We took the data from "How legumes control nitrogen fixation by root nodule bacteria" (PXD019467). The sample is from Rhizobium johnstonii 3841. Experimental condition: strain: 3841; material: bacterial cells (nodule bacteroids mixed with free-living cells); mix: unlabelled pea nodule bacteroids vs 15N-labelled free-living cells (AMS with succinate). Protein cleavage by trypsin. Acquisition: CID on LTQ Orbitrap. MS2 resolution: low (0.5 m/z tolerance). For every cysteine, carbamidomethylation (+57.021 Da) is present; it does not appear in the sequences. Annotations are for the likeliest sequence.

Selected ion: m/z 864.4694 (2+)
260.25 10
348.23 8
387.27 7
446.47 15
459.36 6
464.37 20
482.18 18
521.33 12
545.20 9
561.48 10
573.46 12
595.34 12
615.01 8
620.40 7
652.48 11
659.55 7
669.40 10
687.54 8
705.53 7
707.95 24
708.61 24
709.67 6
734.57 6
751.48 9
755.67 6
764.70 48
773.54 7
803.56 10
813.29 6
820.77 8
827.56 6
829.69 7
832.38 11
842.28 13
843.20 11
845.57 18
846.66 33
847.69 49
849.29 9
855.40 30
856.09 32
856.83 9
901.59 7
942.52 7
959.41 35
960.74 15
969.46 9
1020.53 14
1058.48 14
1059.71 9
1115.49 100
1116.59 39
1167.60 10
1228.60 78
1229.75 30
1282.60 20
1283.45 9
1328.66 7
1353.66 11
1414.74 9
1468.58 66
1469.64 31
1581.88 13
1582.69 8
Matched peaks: 260.25: y2; 446.47: y4; 561.48: y5; 845.57: y7; 959.41: y8; 1058.48: y9; 1115.49: y10; 1228.60: y11; 615.01: y11²⁺; 1414.74: y13; 707.95: y13²⁺; 764.70: y14²⁺; 1020.53: b10; 1167.60: b11; 1282.60: b12; 1353.66: b13; 1468.58: b14; 1581.88: b15; 827.56: y7-H2O; 942.52: y8-NH3; 482.18: b5-H2O; 595.34: b6-H2O; 652.48: b7-H2O; 751.48: b8-H2O; 855.40: prec-H2O²⁺; 1116.59: y10 iso1; 1229.75: y11 iso1; 1283.45: b12 iso1; 1469.64: b14 iso1; 1582.69: b15 iso1
Top hit: TVLSVLGVNHFDADLK
P(correct): 99%
Modifications: none
Theoretical neutral mass: 1726.9254 Da
Share of listed intensity explained: 64%
Bonds covered: 13 of 15
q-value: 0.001
Protein match: Universal stress protein (pRL90047, Q1M8K9)
Position in protein: 5-20
Species: Rhizobium johnstonii
Precursor neutral mass: 1726.924 Da
Residues the ladder does not order: T1-V2, S4-V5